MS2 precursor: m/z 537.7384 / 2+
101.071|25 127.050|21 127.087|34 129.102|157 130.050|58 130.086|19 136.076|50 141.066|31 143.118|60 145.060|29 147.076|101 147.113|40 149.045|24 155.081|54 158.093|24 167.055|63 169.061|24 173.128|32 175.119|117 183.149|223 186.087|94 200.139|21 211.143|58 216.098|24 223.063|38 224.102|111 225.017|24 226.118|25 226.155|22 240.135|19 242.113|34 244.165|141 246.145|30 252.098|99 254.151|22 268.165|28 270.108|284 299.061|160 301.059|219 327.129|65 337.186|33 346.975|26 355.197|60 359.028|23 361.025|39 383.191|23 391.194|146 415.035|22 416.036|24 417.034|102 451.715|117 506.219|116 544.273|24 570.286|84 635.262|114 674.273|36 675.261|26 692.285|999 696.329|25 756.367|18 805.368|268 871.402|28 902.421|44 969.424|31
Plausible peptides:
- DGPLGEDSER [99%]
Monoisotopic mass: 1073.4625 Da | Matched intensity: 57% | Source protein: Glycogen [starch] synthase, muscle (Gys1, Q9Z1E4) | Taxon: Mus musculus | Residues whose order the peaks leave open: D1-G2, S8-E9
Annotation: 127.087 -> internal GP-CO, 145.060 -> a_2, 155.081 -> internal GP, 158.093 -> y_1-NH3, 175.119 -> y_1, 183.149 -> internal PL-CO, 211.143 -> internal PL, 242.113 -> a_3, 252.098 -> b_3-H2O, 268.165 -> internal GPL, 270.108 -> b_3, 355.197 -> a_4, 383.191 -> b_4, 391.194 -> y_3, 451.715 -> y_8^2+, 506.219 -> y_4, 635.262 -> y_5, 674.273 -> y_6-H2O, 675.261 -> y_6-NH3, 692.285 -> y_6, 805.368 -> y_7, 902.421 -> y_8

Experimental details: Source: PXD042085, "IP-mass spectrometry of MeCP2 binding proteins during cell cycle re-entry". Organism(s): Mus musculus. Total protein (1 mg) immunoprecipitated overnight at 4 °C with anti-MeCP2 or IgG, captured on Dynabeads, then analysed by LC-MS/MS on a Q Exactive. Sample details: strain: NIH3T3; material: cells; time: 9 hours. The proteins were cleaved with trypsin. Data were collected on Q Exactive.